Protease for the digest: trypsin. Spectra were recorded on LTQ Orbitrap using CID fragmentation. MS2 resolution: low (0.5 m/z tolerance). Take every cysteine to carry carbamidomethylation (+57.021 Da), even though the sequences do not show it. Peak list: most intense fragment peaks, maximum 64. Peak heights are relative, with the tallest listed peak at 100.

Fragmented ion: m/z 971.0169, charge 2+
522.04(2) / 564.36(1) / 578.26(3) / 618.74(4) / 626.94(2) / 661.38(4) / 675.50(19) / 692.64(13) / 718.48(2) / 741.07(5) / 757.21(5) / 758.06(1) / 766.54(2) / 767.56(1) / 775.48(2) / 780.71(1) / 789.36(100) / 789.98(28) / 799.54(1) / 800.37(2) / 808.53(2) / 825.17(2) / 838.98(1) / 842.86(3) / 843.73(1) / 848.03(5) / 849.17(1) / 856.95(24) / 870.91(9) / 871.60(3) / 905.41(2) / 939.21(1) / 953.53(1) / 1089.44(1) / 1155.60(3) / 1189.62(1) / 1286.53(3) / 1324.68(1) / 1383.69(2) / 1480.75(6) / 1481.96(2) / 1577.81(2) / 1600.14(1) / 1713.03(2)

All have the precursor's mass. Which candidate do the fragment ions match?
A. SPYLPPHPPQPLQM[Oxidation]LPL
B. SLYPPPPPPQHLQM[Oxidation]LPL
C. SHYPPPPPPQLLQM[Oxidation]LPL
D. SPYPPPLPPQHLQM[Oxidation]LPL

The answer is B.

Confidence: 99%
Matched peaks: 692.64 is y12^2 | 741.07 is y13^2 | 789.36 is y14^2 | 848.03 is b15-H2O^2 | 856.95 is b15^2 | 870.91 is y15^2 | 1286.53 is y11 | 1324.68 is b12 | 1383.69 is y12 | 1480.75 is y13